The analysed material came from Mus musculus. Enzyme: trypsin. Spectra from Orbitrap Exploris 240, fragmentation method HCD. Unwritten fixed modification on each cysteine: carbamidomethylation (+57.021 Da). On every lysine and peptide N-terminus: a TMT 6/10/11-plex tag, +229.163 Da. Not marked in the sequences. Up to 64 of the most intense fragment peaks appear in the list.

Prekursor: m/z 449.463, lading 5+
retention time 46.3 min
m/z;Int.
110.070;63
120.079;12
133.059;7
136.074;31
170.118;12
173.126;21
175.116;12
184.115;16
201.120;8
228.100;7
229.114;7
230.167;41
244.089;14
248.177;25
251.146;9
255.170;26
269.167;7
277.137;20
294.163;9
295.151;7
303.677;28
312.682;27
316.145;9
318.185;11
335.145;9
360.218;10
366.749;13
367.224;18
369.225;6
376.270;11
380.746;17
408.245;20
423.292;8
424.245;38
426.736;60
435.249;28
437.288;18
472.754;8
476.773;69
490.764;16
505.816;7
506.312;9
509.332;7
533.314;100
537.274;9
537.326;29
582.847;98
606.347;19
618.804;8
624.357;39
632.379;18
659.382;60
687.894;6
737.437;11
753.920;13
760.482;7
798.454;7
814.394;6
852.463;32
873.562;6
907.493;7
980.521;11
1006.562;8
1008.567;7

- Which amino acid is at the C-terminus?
  Lysine, i.e. K.

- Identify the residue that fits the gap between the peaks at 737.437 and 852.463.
  That is a gap of 115.026, so it matches aspartate (D) (residue mass 115.027).

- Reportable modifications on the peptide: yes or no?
  Nope.

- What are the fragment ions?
  376.27	y1
659.38	y4
408.25	y5^2
476.77	y6^2
318.19	y6^3
533.31	y7^2
582.85	y8^2
632.38	y9^2
753.92	y11^2
367.22	b1
184.12	b1^2
424.25	b2
537.33	b3
269.17	b3^2
624.36	b4
312.68	b4^2
737.44	b5
369.23	b5^2
852.46	b6
426.74	b6^2
980.52	b7
490.76	b7^2
798.45	y5-NH3
687.89	y10-NH3^2
606.35	b4-H2O
303.68	b4-H2O^2
360.22	b5-H2O^2
509.33	a3
173.13	internal LS-CO
201.12	internal LS
229.11	internal LD
244.09	internal DQ
251.15	internal LH
294.16	internal HR
316.15	internal SLD
506.31	internal VLHR
110.07	imm. H
230.17	tag ion

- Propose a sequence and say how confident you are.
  {"HGLSLDQVVLHRPGEK": "90%"}

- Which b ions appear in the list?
  b1, b2, b3, b4, b5, b6 and b7.

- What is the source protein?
  Regulator of G-protein signaling 14 (Rgs14, P97492), residues 409 to 424.

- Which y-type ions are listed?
  y1, y4, y5, y6, y7, y8, y9 and y11.

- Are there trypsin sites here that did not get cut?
  Missed cleavages: none.